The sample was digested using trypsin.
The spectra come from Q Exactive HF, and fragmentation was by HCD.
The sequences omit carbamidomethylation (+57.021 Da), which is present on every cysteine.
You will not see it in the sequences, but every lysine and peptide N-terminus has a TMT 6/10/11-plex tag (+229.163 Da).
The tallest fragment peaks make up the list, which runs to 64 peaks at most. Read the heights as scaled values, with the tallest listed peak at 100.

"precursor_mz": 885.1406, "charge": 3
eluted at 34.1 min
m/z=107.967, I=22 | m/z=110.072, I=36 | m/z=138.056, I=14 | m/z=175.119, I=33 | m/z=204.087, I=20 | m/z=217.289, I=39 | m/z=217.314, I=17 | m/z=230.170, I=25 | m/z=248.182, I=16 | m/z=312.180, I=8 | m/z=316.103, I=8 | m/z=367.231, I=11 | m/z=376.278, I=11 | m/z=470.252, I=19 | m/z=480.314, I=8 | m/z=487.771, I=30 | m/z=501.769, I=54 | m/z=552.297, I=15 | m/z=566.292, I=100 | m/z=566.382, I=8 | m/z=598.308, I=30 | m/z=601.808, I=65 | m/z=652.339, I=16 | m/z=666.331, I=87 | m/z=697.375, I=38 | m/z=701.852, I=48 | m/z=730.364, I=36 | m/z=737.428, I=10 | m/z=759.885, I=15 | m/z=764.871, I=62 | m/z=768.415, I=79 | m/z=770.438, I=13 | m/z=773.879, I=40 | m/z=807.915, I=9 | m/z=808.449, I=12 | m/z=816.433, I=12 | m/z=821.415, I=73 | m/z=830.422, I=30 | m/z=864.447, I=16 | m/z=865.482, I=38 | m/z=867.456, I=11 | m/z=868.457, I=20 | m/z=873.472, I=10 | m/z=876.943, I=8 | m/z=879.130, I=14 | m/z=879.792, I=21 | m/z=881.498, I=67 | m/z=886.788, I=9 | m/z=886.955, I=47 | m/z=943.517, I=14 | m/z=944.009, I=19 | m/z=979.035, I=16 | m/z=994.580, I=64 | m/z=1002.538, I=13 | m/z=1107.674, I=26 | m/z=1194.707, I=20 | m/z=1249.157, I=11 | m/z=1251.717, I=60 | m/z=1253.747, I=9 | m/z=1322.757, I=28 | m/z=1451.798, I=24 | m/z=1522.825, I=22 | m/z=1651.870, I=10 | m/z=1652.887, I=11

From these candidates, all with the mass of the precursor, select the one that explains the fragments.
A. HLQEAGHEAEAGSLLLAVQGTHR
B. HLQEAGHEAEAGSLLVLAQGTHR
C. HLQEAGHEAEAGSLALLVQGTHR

A (HLQEAGHEAEAGSLLLAVQGTHR). In terms of matched b and y ions, the counts are 32 for A, 28 for B and 28 for C.

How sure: 99%
Fragment annotation: [(110.072, "immonium H"), (175.119, "y1"), (230.170, "tag ion"), (312.180, "y2"), (367.231, "b1"), (470.252, "y4"), (480.314, "b2"), (501.769, "b7^2"), (566.292, "b8^2"), (598.308, "y5"), (601.808, "b9^2"), (666.331, "b10^2"), (697.375, "y6"), (701.852, "b11^2"), (730.364, "b12^2"), (737.428, "b4"), (764.871, "b13-H2O^2"), (768.415, "y7"), (773.879, "b13^2"), (808.449, "b5"), (821.415, "b14-H2O^2"), (830.422, "b14^2"), (865.482, "b6"), (879.130, "prec-H2O^3"), (881.498, "y8"), (886.955, "b15^2"), (943.517, "b16^2"), (979.035, "b17^2"), (994.580, "y9"), (1002.538, "b7"), (1107.674, "y10"), (1194.707, "y11"), (1251.717, "y12"), (1322.757, "y13"), (1451.798, "y14"), (1522.825, "y15"), (1651.870, "y16"), (1652.887, "y16+i")]